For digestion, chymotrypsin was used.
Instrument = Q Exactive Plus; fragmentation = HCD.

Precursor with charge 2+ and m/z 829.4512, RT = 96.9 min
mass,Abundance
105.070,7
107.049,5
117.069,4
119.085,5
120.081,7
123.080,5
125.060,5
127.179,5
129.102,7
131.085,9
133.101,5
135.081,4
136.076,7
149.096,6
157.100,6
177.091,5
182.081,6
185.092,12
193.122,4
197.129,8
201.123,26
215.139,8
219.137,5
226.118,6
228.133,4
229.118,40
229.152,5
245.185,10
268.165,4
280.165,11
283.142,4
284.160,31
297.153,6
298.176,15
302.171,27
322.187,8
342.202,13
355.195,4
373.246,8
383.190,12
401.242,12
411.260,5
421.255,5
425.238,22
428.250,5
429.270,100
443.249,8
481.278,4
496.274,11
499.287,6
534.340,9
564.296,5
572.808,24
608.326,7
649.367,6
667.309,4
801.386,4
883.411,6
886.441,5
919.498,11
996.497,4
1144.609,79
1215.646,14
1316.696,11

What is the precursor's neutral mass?
The calculation (m/z − 1.00728) × 2 returns 1656.888 Da.

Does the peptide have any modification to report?
Negative.

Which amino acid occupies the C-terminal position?
Phenylalanine, written F.

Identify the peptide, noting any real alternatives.
- DLLTAPQGNVDLVRF | almost certain

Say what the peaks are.
y10 1144.609
b2 229.118
a2 201.123
y10++ 572.808
b4-H2O 425.238
y11 1215.646
b3 342.202
y12 1316.696
b5-H2O 496.274
y8 919.498
y4 534.340
internal LT-H2O 197.129
b4 443.249
y2 322.187
internal LT 215.139
Imm-F 120.081
y11++ 608.326
y5 649.367
internal PQ 226.118
internal APQ 297.153
y10-NH3++ 564.296
y3 421.255
internal PQG 283.142

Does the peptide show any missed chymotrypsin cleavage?
missed=3; after L2, L3 and L12.

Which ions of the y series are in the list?
y2, y3, y4, y5, y8, y10, y11 and y12.

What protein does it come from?
Farnesyl pyrophosphate synthase (FDPS, P14324), residues 240 to 254.